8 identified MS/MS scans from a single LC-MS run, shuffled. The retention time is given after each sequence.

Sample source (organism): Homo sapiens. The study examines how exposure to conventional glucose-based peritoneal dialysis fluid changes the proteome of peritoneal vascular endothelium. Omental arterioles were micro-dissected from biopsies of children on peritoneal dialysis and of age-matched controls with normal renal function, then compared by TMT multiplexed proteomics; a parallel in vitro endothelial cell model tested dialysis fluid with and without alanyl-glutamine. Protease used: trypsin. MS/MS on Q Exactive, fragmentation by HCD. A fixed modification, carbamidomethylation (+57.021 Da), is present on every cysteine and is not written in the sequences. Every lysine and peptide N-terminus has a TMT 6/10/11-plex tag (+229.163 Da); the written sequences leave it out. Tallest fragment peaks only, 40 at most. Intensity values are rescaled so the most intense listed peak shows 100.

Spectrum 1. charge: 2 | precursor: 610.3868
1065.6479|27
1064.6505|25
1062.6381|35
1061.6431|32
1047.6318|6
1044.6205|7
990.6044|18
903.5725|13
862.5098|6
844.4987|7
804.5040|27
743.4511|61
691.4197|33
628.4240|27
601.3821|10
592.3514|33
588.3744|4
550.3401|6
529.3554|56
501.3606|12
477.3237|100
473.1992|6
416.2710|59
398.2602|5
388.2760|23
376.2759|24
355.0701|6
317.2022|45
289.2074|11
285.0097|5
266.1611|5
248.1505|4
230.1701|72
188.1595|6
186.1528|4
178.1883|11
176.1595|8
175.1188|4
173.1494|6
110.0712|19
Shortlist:
  SVIVDTK, probability 0.95
Peak labels: 230.1701 tag ion; 289.2074 a1; 317.2022 b1; 376.2759 y1; 388.2760 a2; 398.2602 b2-H2O; 416.2710 b2; 477.3237 y2; 501.3606 a3; 529.3554 b3; 592.3514 y3; 601.3821 precursor-H2O++; 628.4240 b4; 691.4197 y4; 743.4511 b5; 804.5040 y5; 844.4987 b6; 903.5725 y6
tR = 59.0 min

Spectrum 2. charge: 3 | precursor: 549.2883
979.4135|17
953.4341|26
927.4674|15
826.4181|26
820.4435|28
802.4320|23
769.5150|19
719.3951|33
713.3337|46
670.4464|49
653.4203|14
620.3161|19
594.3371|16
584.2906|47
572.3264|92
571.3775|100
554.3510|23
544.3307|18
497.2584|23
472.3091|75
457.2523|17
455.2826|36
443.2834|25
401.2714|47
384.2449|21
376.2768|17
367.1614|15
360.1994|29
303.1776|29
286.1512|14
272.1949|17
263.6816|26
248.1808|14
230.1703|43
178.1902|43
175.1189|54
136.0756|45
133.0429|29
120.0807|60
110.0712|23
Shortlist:
  VNEFTLESHGQR, probability 0.99
Peak labels: 110.0712 imm(H); 120.0807 imm(F); 175.1189 y1; 230.1703 tag ion; 286.1512 y2-NH3; 303.1776 y2; 360.1994 y3; 443.2834 b2; 497.2584 y4; 544.3307 a3; 572.3264 b3; 584.2906 y5; 713.3337 y6; 719.3951 b4; 802.4320 b5-H2O; 820.4435 b5; 826.4181 y7; 927.4674 y8
tR = 58.1 min

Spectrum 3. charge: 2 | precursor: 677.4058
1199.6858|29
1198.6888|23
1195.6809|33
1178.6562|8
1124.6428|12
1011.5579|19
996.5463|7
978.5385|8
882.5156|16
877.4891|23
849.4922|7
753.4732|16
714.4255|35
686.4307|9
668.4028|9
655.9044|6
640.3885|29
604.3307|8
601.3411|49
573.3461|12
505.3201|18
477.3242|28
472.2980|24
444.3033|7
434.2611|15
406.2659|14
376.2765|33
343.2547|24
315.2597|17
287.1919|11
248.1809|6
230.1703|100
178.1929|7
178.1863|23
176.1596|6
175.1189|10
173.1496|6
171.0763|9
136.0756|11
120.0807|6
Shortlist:
  LEELYTK, probability 0.99
Peak labels: 136.0756 imm(Y); 230.1703 tag ion; 315.2597 a1; 343.2547 b1; 376.2765 y1; 444.3033 a2; 472.2980 b2; 477.3242 y2; 573.3461 a3; 601.3411 b3; 640.3885 y3; 668.4028 precursor-H2O++; 686.4307 a4; 714.4255 b4; 753.4732 y4; 849.4922 a5; 877.4891 b5; 882.5156 y5; 978.5385 b6; 1011.5579 y6
tR = 79.6 min

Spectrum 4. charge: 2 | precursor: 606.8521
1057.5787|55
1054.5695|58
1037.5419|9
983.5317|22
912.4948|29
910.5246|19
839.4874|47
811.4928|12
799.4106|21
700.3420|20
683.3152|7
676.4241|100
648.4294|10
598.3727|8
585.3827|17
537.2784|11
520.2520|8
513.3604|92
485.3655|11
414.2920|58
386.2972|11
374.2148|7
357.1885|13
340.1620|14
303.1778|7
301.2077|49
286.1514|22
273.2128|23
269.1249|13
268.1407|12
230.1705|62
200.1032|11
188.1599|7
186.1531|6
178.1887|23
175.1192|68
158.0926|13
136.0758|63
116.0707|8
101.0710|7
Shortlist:
  ALVYYAQR, probability 0.99
Peak labels: 101.0710 imm(Q); 136.0758 imm(Y); 158.0926 y1-NH3; 175.1192 y1; 200.1032 internal AQ; 230.1705 tag ion; 273.2128 a1; 286.1514 y2-NH3; 301.2077 b1; 303.1778 y2; 357.1885 y3-NH3; 374.2148 y3; 386.2972 a2; 414.2920 b2; 485.3655 a3; 513.3604 b3; 520.2520 y4-NH3; 537.2784 y4; 648.4294 a4; 676.4241 b4; 683.3152 y5-NH3; 700.3420 y5; 799.4106 y6; 811.4928 a5; 839.4874 b5; 910.5246 b6; 912.4948 y7
tR = 65.0 min

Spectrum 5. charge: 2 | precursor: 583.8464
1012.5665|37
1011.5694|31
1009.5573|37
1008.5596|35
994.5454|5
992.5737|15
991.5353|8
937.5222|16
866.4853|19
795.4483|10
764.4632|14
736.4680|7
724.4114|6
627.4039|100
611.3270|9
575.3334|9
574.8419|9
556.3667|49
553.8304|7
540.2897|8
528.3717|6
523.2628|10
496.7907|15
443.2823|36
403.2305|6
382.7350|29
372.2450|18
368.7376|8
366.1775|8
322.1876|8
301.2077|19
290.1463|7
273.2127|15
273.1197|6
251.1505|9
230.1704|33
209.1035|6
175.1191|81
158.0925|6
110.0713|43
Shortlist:
  AAALAHLDR, probability 0.99
Peak labels: 110.0713 imm(H); 158.0925 y1-NH3; 175.1191 y1; 209.1035 internal AH; 230.1704 tag ion; 251.1505 internal HL; 273.1197 y2-NH3; 273.2127 a1; 290.1463 y2; 301.2077 b1; 322.1876 internal LAH; 366.1775 internal HLD; 372.2450 b2; 382.7350 b6++; 403.2305 y3; 443.2823 b3; 496.7907 b8++; 523.2628 y4-NH3; 528.3717 a4; 540.2897 y4; 556.3667 b4; 574.8419 precursor-H2O++; 575.3334 precursor-NH3++; 611.3270 y5; 627.4039 b5; 724.4114 y6; 736.4680 a6; 764.4632 b6; 795.4483 y7; 866.4853 y8; 992.5737 b8
tR = 52.7 min

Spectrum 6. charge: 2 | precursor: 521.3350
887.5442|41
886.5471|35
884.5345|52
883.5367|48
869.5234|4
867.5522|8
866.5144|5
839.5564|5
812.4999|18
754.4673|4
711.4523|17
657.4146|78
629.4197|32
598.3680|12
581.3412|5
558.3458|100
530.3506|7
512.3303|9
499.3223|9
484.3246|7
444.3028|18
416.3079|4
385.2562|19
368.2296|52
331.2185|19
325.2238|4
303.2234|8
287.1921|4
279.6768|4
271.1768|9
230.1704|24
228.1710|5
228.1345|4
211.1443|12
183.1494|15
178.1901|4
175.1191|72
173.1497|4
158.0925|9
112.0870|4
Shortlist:
  TINVPLR, probability 0.99
Peak labels: 112.0870 imm(R-NH3); 158.0925 y1-NH3; 175.1191 y1; 183.1494 internal PL-CO; 211.1443 internal PL; 228.1345 internal IN; 230.1704 tag ion; 271.1768 y2-NH3; 303.2234 a1; 331.2185 b1; 368.2296 y3-NH3; 385.2562 y3; 416.3079 a2; 444.3028 b2; 484.3246 y4; 512.3303 precursor-H2O++; 530.3506 a3; 558.3458 b3; 581.3412 y5-NH3; 598.3680 y5; 629.4197 a4; 657.4146 b4; 711.4523 y6; 754.4673 b5; 839.5564 a6; 867.5522 b6
tR = 66.8 min

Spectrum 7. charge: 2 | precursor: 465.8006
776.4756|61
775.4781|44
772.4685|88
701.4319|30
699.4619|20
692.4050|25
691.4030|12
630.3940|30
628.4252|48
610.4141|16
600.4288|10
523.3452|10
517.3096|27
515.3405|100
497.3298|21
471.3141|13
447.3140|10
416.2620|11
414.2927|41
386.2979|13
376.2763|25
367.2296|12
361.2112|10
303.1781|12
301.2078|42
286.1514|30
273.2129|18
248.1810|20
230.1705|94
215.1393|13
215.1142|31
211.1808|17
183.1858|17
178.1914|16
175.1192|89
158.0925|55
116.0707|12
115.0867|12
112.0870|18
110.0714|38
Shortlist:
  AITIAGR, probability 0.99
Peak labels: 112.0870 imm(R-NH3); 158.0925 y1-NH3; 175.1192 y1; 215.1142 y2-NH3; 215.1393 internal IT; 230.1705 tag ion; 273.2129 a1; 286.1514 y3-NH3; 301.2078 b1; 303.1781 y3; 386.2979 a2; 414.2927 b2; 416.2620 y4; 497.3298 b3-H2O; 515.3405 b3; 517.3096 y5; 600.4288 a4; 610.4141 b4-H2O; 628.4252 b4; 630.3940 y6; 699.4619 b5
tR = 53.6 min

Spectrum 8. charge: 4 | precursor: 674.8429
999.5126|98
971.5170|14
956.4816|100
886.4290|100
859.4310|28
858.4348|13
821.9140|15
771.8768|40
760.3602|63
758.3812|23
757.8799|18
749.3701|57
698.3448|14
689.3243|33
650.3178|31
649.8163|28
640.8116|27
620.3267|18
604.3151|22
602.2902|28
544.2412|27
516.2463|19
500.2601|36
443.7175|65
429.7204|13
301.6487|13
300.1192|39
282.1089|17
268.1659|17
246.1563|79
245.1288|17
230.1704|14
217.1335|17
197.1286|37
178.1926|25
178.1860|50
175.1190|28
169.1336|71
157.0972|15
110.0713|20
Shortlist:
  FNEEHIPDSPFVVPVASPSGDAR, probability 0.99
Peak labels: 110.0713 imm(H); 169.1336 internal VP-CO; 175.1190 y1; 197.1286 internal VP; 217.1335 internal PF-CO; 230.1704 tag ion; 245.1288 internal PF; 246.1563 y2; 268.1659 internal PVA; 282.1089 internal PDS-H2O; 300.1192 internal PDS; 301.6487 y6++; 443.7175 b5++; 500.2601 b6++; 544.2412 internal PDSPF; 602.2902 y6; 620.3267 b3; 640.8116 b9-H2O++; 649.8163 b9++; 650.3178 b9++ isotope; 689.3243 y7; 698.3448 b10++; 749.3701 b4; 760.3602 y8; 771.8768 b11++; 858.4348 a5; 859.4310 y9; 886.4290 b5; 956.4816 y10; 971.5170 a6; 999.5126 b6
tR = 90.6 min